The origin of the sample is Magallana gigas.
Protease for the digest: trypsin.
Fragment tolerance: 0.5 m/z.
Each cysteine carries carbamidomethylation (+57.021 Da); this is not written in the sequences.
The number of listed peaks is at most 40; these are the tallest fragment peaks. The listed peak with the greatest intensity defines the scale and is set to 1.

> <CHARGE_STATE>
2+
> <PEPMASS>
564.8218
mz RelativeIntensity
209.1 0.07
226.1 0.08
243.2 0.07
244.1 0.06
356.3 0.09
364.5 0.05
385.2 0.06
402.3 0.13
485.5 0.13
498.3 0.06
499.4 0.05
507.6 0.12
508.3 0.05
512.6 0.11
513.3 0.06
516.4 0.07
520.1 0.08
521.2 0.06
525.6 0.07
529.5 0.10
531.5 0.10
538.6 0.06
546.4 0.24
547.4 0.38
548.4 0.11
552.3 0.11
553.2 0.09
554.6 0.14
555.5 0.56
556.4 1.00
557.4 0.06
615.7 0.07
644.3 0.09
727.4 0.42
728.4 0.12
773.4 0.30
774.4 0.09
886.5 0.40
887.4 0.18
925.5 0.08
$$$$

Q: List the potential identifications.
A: NKLEQQLAGK 99%

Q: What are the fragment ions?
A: 226.1 b2-NH3 | 243.2 b2 | 356.3 b3 | 498.3 y5-H2O | 507.6 y9++ | 516.4 y5 | 555.5 precursor-H2O++ | 644.3 y6 | 773.4 y7 | 774.4 y7 M+1 | 886.5 y8 | 887.4 y8 M+1 | 925.5 b8

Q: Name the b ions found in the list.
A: b2, b3 and b8.

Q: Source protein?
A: SLIT-ROBO Rho GTPase-activating protein 1 (CGI_10021472, K1Q0J3), residues 233 to 242.

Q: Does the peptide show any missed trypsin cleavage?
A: Number missed: 1, directly after K2.